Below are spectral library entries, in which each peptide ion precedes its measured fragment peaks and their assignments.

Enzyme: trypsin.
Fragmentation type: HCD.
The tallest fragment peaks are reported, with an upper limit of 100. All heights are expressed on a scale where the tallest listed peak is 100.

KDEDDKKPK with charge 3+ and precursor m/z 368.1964
1. 83.820;5
2. 84.080;100 immonium K-NH3
3. 88.039;6 immonium D
4. 110.070;10
5. 124.039;11
6. 129.101;80 y1-H2O
7. 130.086;11 y1-NH3
8. 147.112;10 y1
9. 175.070;6
10. 175.118;8
11. 178.250;8
12. 181.060;9
13. 199.106;7
14. 217.079;19
15. 226.113;10 b2-H2O
16. 226.155;21 y2-H2O
17. 227.102;12 b2-NH3
18. 233.160;8
19. 233.657;8
20. 241.677;5
21. 242.168;20 y4-NH3++
22. 244.165;46 y2
23. 245.074;11
24. 250.680;9 y4++
25. 299.192;14 y5-H2O++
26. 299.684;10 y5-NH3++
27. 308.197;14 y5++
28. 327.080;25
29. 354.250;11 y3-H2O
30. 356.702;10 y6-H2O++
31. 362.520;13 parent-NH3+++
32. 372.257;22 y3
33. 449.233;8
34. 450.227;8
35. 471.173;12 b4-NH3
36. 478.734;10 b8++
37. 487.745;10 y8++
38. 488.215;8
39. 603.231;9 b5
40. 615.375;6 y5
41. 731.350;6
Match confidence: 99%

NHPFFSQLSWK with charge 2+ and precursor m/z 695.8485
1. 110.070;10 immonium H
2. 115.188;4
3. 120.080;5 immonium F
4. 129.102;13 y1-H2O
5. 136.075;14
6. 147.112;10 y1
7. 159.089;6 immonium W
8. 166.058;6
9. 173.128;7 int LS-CO
10. 178.255;13
11. 183.880;6
12. 201.084;6
13. 201.124;13 int LS
14. 207.087;9
15. 217.134;6
16. 224.115;16 a2
17. 235.082;58 b2-NH3
18. 244.165;12
19. 252.109;95 b2
20. 279.133;17
21. 286.139;10
22. 318.175;8
23. 349.159;8 b3
24. 417.214;8
25. 420.221;8 y3
26. 481.246;14
27. 642.365;10
28. 644.330;8 y5-NH3
29. 678.318;13
30. 687.336;12 parent-NH3++
31. 687.839;15 parent-NH3++ 13C
32. 721.383;8
33. 748.400;24 y6
34. 749.394;13
35. 789.403;8
36. 805.928;8
37. 895.459;12 y7
38. 956.500;9
39. 1139.589;100 y9
Match confidence: 99%